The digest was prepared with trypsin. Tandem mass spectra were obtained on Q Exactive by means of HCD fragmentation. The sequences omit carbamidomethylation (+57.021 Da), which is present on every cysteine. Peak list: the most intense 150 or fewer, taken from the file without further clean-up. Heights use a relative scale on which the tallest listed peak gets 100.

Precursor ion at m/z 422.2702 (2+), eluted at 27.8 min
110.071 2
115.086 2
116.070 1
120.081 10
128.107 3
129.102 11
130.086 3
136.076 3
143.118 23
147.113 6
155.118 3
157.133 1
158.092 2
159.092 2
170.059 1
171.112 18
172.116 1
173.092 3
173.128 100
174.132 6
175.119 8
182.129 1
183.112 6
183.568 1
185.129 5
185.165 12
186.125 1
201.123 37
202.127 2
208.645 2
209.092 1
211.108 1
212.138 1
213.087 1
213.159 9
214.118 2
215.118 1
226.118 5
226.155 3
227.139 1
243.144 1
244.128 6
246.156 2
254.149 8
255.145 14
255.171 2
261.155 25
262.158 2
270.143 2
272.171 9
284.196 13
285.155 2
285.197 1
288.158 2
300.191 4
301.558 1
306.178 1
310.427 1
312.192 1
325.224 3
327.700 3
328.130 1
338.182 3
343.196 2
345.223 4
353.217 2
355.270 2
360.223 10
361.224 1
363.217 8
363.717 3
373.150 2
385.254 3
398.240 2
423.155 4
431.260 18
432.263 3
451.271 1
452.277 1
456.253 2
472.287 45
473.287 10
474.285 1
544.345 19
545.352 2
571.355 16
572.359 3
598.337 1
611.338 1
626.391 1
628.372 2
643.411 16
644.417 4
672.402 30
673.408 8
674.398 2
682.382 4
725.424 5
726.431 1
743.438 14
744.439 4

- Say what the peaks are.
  [(147.113, "y_1"), (261.155, "y_2"), (360.223, "y_3"), (431.260, "y_4"), (544.345, "y_5"), (643.411, "y_6"), (201.123, "b_2"), (300.191, "b_3"), (129.102, "y_1-H2O"), (130.086, "y_1-NH3"), (243.144, "y_2-H2O"), (244.128, "y_2-NH3"), (343.196, "y_3-NH3"), (626.391, "y_6-NH3"), (183.112, "b_2-H2O"), (173.128, "a_2"), (143.118, "internal AV-CO"), (157.133, "internal IA-CO"), (171.112, "internal AV"), (185.129, "internal IA"), (185.165, "internal LV-CO"), (186.125, "internal VN-CO"), (213.159, "internal LV"), (214.118, "internal VN"), (284.196, "internal VIA"), (285.155, "internal AVN"), (398.240, "internal IAVN"), (172.116, "internal AV iso1"), (174.132, "a_2 iso1"), (202.127, "b_2 iso1"), (262.158, "y_2 iso1"), (285.197, "internal VIA iso1"), (361.224, "y_3 iso1"), (432.263, "y_4 iso1"), (545.352, "y_5 iso1"), (644.417, "y_6 iso1")]

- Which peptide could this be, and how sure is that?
  #1 SLVIAVNK (confidence 0.99)

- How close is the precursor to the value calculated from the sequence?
  Calculated m/z: 422.2686; error: +3.9 ppm.

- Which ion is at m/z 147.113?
  Identity of m/z 147.113: y_1 - the last residue (K), charge 1+.

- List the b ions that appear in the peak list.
  b2 and b3.

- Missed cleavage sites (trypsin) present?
  None present.